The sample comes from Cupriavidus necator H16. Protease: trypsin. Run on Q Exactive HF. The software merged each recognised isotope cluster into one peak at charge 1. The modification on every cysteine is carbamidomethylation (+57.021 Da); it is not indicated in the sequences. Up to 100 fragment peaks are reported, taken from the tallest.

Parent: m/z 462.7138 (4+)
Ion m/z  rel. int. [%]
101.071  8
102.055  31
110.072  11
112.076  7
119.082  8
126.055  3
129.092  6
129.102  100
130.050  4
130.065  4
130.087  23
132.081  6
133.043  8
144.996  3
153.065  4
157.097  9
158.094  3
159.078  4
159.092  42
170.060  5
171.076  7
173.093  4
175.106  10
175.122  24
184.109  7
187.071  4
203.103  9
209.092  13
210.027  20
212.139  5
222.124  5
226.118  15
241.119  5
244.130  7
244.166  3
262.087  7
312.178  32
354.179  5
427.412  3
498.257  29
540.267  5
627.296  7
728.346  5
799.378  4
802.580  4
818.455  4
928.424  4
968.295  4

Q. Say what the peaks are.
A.
159.09	imm(W)
312.18	y2
102.06	imm(E)
498.26	y3
175.12	y1
226.12	b2-H2O
110.07	imm(H)
101.07	imm(Q)
244.13	b2
627.30	y4
728.35	y5
354.18	b3-H2O
241.12	y3-NH3++
799.38	y6
928.42	y7
158.09	y1-NH3

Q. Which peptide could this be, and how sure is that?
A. DKQSGEM[Oxidation]KEATEWHR
Confidence in the match: 99%

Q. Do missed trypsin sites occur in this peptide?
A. 2, namely after K2 and K8.

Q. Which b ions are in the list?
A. b2.